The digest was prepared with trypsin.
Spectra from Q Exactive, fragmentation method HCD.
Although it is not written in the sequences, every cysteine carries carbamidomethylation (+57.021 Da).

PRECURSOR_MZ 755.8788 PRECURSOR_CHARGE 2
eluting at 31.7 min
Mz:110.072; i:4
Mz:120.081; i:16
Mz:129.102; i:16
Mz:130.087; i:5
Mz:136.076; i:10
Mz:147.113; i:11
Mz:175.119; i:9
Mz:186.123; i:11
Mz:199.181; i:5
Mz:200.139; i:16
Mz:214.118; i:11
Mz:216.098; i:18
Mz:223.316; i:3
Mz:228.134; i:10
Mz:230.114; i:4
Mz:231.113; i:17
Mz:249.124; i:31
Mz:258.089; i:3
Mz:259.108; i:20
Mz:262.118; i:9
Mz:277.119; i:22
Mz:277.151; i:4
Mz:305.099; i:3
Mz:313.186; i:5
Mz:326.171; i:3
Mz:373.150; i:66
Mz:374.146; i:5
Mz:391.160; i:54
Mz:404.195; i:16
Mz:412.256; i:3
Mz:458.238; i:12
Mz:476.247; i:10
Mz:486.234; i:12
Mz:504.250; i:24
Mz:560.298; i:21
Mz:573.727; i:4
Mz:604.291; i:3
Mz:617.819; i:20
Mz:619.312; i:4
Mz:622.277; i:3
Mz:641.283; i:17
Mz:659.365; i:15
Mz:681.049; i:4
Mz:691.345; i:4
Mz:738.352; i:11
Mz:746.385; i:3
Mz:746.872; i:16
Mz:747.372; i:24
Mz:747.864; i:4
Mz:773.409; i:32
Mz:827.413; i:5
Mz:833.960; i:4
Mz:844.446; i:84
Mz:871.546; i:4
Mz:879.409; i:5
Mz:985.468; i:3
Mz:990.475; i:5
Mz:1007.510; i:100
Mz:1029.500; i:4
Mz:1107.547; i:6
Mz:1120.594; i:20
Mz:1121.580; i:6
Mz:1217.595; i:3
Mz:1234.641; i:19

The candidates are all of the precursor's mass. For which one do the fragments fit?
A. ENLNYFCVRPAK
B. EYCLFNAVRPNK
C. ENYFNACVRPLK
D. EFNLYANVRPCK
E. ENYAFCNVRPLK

D
Matched b and y ions: 2 for A, 2 for B, 2 for C, 16 for D and 2 for E.

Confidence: 99%
Peak assignments: [(120.081, "immonium F"), (129.102, "y1-H2O"), (130.087, "y1-NH3"), (136.076, "immonium Y"), (147.113, "y1"), (186.123, "internal-NV-CO"), (200.139, "internal-NL-CO"), (214.118, "internal-NV"), (228.134, "internal-NL"), (249.124, "a2"), (258.089, "internal-PC"), (259.108, "b2-H2O"), (262.118, "internal-FN"), (277.119, "b2"), (373.150, "b3-H2O"), (391.160, "b3"), (404.195, "y3"), (476.247, "a4"), (486.234, "b4-H2O"), (504.250, "b4"), (560.298, "y4"), (617.819, "y10(2+)"), (659.365, "y5"), (691.345, "y11(2+)"), (738.352, "b6"), (746.872, "parent-H2O(2+)"), (747.372, "parent-NH3(2+)"), (773.409, "y6"), (827.413, "y7-NH3"), (844.446, "y7"), (990.475, "y8-NH3"), (1007.510, "y8"), (1107.547, "b9"), (1120.594, "y9"), (1217.595, "y10-NH3"), (1234.641, "y10")]